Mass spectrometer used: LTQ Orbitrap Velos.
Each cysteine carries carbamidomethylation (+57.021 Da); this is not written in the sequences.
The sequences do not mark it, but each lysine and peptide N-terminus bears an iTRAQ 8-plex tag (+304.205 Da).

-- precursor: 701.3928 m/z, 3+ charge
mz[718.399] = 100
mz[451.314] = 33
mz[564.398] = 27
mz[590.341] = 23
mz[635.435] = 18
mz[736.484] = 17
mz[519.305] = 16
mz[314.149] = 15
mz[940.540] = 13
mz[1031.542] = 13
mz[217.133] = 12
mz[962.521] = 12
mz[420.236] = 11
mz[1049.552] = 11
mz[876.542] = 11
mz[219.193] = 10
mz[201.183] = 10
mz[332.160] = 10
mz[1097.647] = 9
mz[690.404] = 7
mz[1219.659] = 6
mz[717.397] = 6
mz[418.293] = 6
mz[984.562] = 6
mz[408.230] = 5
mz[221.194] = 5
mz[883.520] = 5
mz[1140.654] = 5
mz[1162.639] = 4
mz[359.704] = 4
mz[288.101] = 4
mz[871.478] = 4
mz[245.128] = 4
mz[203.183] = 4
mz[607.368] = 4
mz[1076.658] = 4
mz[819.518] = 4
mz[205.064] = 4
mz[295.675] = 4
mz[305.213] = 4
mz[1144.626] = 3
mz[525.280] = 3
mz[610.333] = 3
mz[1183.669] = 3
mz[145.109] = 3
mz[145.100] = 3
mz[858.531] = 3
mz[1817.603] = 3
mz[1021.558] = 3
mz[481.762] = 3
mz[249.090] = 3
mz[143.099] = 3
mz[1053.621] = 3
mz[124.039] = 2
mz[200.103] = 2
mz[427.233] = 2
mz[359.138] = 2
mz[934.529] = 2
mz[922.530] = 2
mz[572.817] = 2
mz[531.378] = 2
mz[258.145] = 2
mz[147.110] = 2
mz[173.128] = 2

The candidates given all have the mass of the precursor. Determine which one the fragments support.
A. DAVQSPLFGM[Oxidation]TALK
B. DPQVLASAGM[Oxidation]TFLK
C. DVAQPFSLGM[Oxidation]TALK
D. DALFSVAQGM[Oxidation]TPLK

C.

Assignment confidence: secure, 99%
Assignments: 718.40 (b4), 451.31 (y1), 564.40 (y2), 590.34 (b3), 635.44 (y3), 736.48 (y4), 519.31 (b2), 314.15 (PFS-H2O internal), 940.54 (y6), 1031.54 (b7-H2O), 217.13 (PF-CO internal), 962.52 (b6), 420.24 (b1), 1049.55 (b7), 876.54 (y6-CH4SO), 332.16 (PFS internal), 690.40 (a4), 1219.66 (b9), 883.52 (y5), 1140.65 (y8), 1162.64 (b8), 245.13 (PF internal), 1076.66 (y8-CH4SO), 819.52 (y5-CH4SO), 205.06 (GM[Oxidation] internal), 305.21 (tag ion), 1144.63 (b8-H2O), 1021.56 (a7), 249.09 (M[Oxidation]T internal), 1053.62 (y7), 200.10 (AQ internal), 934.53 (a6), 922.53 (y6-H2O), 258.15 (SLG internal)